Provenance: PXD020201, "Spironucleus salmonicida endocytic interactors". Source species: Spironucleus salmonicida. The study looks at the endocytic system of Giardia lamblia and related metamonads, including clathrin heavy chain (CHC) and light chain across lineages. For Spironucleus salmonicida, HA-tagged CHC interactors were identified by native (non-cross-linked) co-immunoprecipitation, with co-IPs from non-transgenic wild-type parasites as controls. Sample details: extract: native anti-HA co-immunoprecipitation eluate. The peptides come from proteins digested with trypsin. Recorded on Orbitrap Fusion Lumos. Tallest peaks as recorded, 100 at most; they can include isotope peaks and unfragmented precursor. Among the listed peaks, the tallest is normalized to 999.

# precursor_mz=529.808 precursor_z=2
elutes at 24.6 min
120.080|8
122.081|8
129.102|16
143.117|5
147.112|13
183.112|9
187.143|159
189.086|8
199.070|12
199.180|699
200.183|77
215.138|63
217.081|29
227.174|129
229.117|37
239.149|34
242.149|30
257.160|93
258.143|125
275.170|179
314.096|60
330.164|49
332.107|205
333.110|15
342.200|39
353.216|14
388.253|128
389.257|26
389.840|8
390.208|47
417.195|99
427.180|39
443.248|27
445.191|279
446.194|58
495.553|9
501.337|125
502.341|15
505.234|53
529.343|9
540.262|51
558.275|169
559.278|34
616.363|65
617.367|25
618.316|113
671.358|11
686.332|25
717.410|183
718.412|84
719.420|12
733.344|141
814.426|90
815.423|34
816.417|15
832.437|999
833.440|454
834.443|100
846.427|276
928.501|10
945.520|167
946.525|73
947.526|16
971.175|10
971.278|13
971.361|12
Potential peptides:
1. LIDTDLIQK [0.99]
Mods: none; Formula: C47H83N11O16; Bond coverage: 8 of 8; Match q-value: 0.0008; Protein's organism: Spironucleus salmonicida
Peak identities:
| m/z | ion |
|---|---|
| 832.437 | y7 |
| 199.180 | a2 |
| 833.440 | y7 13C |
| 445.191 | internal IDTD |
| 332.107 | internal DTD |
| 717.410 | y6 |
| 275.170 | y2 |
| 558.275 | b5 |
| 945.520 | y8 |
| 227.174 | b2 |
| 388.253 | y3 |
| 258.143 | y2-NH3 |
| 501.337 | y4 |
| 834.443 | y7 13C2 |
| 257.160 | y2-H2O |
| 814.426 | y7-H2O |
| 718.412 | y6 13C |
| 200.183 | a2 13C |
| 946.525 | y8 13C |
| 616.363 | y5 |
| 314.096 | internal DTD-H2O |
| 446.194 | internal IDTD 13C |
| 540.262 | b5-H2O |
| 330.164 | internal IDT |
| 342.200 | b3 |
| 229.117 | internal ID |
| 815.423 | y7-H2O 13C |
| 559.278 | b5 13C |
| 242.149 | internal IQ |
| 217.081 | internal DT |
| 443.248 | b4 |
| 389.257 | y3 13C |
| 617.367 | y5 13C |
| 129.102 | y1-H2O |
| 947.526 | y8 13C2 |
| 502.341 | y4 13C |
| 333.110 | internal DTD 13C |
| 147.112 | y1 |
| 199.070 | internal DT-H2O |
| 719.420 | y6 13C2 |
| 671.358 | b6 |
| 928.501 | y8-NH3 |
| 189.086 | internal DT-CO |